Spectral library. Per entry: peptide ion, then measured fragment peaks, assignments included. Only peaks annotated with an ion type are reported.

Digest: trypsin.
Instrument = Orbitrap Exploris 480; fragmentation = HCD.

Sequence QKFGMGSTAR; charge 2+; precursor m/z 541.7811
101.0722:5 <a1>
104.0536:2 <immonium M>
120.0818:4 <immonium F>
129.1147:3 <immonium R>
175.1202:8 <y1>
239.1517:31 <b2-H2O>
240.1347:25 <b2-NH3>
387.2028:6 <b3-NH3>
404.2348:5 <b3>
434.2385:4 <y4>
444.2267:4 <b4-NH3>
477.7487:8 <y9²⁺>
491.2602:30 <y5>
532.7715:59 <p-H2O²⁺>
575.2686:3 <b5-NH3>
622.3005:15 <y6>
679.3225:51 <y7>
826.3925:100 <y8>
Probability: 0.90

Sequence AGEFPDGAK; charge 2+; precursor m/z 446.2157
101.0715:28 <a2>
102.0555:37 <immonium E>
120.0816:18 <immonium F>
129.0665:41 <b2>
129.1029:23 <y1-H2O>
147.1135:10 <y1>
187.0721:17 <internal GE>
201.1244:15 <y2-NH3>
244.1304:17 <y5²⁺>
258.1096:30 <b3>
258.1454:9 <y3-NH3>
275.1725:28 <y3>
317.6643:7 <y6²⁺>
341.1478:11 <internal PDGA>
390.1964:13 <y4>
469.2421:7 <y5-H2O>
487.2537:100 <y5>
616.3055:6 <y6-H2O>
634.3222:66 <y6>
745.3511:8 <y7-H2O>
763.3649:19 <y7>
820.3880:36 <y8>
Probability: 0.99

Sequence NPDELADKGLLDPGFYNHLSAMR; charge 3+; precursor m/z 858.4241
110.0723:7 <immonium H>
120.0814:8 <immonium F>
175.1200:9 <y1>
212.1053:13 <b2>
302.1512:6 <internal PGF>
456.1740:10 <b4>
464.2321:12 <y4>
496.2442:6 <y8²⁺>
569.2614:7 <b5>
577.3166:11 <y5>
598.2888:6 <y10²⁺>
638.3066:12 <y11-NH3²⁺>
646.8170:100 <y11²⁺>
704.3331:5 <y12²⁺>
714.3775:12 <y6>
828.4222:13 <y7>
852.7524:9 <p-NH3³⁺>
853.0867:16 <p-NH3³⁺ M+1>
909.9890:6 <y16²⁺>
940.4526:8 <b9>
967.4797:7 <y17²⁺>
991.4842:12 <y8>
1003.0082:8 <y18²⁺>
1053.5306:7 <b10>
1138.5568:6 <y9>
1166.5985:6 <b11>
1195.5699:6 <y10>
1281.6373:23 <b12>
1292.6267:31 <y11>
Probability: 0.99

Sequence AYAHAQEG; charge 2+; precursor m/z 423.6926
102.0558:25 <immonium E>
110.0721:21 <immonium H>
136.0763:100 <immonium Y>
187.0722:55 <y2-H2O>
207.1138:85 <a2>
280.1427:21 <internal AHA>
408.2008:19 <internal AHAQ>
443.2071:22 <b4>
486.2487:15 <a5>
514.2427:24 <b5>
595.2543:14 <y6-NH3>
612.2767:22 <y6>
642.3014:33 <b6>
Probability: 0.95

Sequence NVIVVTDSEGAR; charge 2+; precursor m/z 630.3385
175.1197:10 <y1>
185.1660:13 <internal VI-CO>
186.1249:100 <a2>
213.1612:15 <internal VI>
214.1199:92 <b2>
299.2131:3 <a3>
303.1797:8 <y3>
310.1819:3 <b3-NH3>
327.2048:54 <b3>
426.2729:12 <b4>
519.2546:24 <y5>
634.2817:14 <y6>
735.3316:52 <y7>
834.4005:88 <y8>
933.4704:93 <y9>
1046.5546:68 <y10>
Probability: 0.99